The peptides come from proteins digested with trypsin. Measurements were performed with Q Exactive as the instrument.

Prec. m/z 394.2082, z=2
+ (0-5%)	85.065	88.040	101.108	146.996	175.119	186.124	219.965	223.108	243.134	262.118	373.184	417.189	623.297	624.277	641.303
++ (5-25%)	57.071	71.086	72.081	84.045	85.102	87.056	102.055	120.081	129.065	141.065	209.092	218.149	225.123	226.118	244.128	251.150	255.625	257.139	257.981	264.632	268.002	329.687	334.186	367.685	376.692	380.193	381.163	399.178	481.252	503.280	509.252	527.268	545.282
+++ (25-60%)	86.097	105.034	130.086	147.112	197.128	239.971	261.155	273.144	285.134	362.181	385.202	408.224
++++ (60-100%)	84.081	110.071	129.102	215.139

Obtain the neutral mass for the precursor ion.
The m/z less the proton mass (1.00728), all multiplied by 2, is 786.402 Da.

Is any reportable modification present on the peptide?
None to report.

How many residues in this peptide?
Number of residues: 7.

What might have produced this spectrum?
LHEFGGK
Match confidence: 85%

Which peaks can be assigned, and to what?
immonium E-H2O at 84.045, immonium K-NH3 at 84.081, immonium L/I at 86.097, immonium K at 101.108, immonium E at 102.055, immonium H at 110.071, immonium F at 120.081, y1-H2O at 129.102, y1-NH3 at 130.086, y1 at 147.112, y2-H2O at 186.124, y3-NH3 at 244.128, b2 at 251.150, y3 at 261.155, FGG internal at 262.118, b3-H2O at 362.181, b3 at 380.193, precursor-H2O 2+ at 385.202, y4 at 408.224, b4-H2O at 509.252, b6-H2O at 623.297, b6 at 641.303

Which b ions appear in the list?
b2, b3 and b6.

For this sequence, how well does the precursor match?
Error -0.7 ppm vs. calculated m/z 394.2085.

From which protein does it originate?
Proline transporter 2 (PROT2, P92962), residues 86 to 92 (not unique: other genes encoding it, 5).